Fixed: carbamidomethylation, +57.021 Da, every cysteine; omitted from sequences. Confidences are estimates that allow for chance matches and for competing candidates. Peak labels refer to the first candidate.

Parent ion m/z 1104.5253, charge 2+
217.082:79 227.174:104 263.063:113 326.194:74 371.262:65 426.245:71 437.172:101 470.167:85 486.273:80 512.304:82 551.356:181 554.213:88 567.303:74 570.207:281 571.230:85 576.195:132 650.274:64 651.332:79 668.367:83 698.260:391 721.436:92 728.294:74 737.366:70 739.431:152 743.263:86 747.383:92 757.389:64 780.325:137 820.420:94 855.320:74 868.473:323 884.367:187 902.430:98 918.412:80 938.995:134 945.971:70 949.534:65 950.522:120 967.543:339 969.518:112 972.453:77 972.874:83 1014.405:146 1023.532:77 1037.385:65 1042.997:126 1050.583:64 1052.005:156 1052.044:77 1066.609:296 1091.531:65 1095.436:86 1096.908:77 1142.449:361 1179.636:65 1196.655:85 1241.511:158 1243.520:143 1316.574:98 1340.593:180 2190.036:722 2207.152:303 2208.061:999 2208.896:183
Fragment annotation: 570.207 y5; 698.260 y6; 884.367 y8; 1142.449 y10; 1241.511 y11; 1340.593 y12; 512.304 b5; 739.431 b7; 868.473 b8; 967.543 b9; 1066.609 b10; 949.534 b9-H2O; 950.522 b9-NH3; 2208.061 parent
Leading candidate: TVTPLNLEVVEESVQTM(+15.99)DTS [0.90]
Modified residues: oxidation on M17 | Molecular formula: C92H154N22O38S | Calculated mass: 2207.0515 Da | Error: -7.0 ppm | Intensity explained: 42% | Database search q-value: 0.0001 | Order not shown by the fragments: T1-L5, N6-L7, S13-V14, T16-S20

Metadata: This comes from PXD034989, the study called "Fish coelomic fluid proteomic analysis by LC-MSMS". Peptides were produced with trypsin as the protease. Run on timsTOF Pro.